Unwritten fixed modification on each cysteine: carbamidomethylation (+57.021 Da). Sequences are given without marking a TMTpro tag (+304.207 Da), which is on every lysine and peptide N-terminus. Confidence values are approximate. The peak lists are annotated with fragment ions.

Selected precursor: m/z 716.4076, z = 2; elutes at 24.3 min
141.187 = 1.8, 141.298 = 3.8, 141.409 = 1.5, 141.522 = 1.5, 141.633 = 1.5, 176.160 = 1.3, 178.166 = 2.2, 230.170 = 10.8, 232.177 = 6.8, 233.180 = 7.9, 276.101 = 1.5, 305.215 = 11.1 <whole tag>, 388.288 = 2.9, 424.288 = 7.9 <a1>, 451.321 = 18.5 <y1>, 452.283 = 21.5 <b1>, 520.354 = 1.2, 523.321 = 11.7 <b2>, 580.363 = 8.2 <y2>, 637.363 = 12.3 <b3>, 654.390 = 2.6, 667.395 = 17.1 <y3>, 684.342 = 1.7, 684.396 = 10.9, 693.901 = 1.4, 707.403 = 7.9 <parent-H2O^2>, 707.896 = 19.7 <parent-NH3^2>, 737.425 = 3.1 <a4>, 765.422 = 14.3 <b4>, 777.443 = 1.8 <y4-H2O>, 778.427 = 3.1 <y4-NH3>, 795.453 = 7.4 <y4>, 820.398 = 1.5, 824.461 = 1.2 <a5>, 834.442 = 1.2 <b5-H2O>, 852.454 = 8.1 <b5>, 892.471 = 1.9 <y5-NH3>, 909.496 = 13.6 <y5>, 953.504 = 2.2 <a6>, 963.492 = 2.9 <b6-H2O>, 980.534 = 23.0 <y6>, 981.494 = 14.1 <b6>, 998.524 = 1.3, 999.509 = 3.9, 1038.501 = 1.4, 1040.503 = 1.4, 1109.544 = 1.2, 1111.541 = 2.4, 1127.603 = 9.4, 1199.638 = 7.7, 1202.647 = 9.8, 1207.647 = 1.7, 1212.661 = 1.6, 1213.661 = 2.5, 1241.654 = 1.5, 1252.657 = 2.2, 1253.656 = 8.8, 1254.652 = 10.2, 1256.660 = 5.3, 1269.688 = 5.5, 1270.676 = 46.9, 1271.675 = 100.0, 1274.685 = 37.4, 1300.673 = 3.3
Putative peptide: FANQSEK, 0.99
Modifications: only the fixed ones
Molecular formula: C51[13C]14H104N12[15N]4O19
Theoretical neutral mass: 1430.8015 Da
Precursor error: -0.6 ppm
Cleavages seen: 6 of 6
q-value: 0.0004
Organism: Mus musculus
Neutral mass: 1430.801 Da
Specificity: one end was not made by the enzyme
Order taken from the database: none

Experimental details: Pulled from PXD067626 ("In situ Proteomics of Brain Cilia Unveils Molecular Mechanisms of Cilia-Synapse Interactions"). The sample analysed here came from Mus musculus. Conditions of this sample: extract: streptavidin-enriched biotinylated proteins; fraction: fraction 6. Proteins were subjected to digestion with trypsin. The experiment used HCD for fragmentation.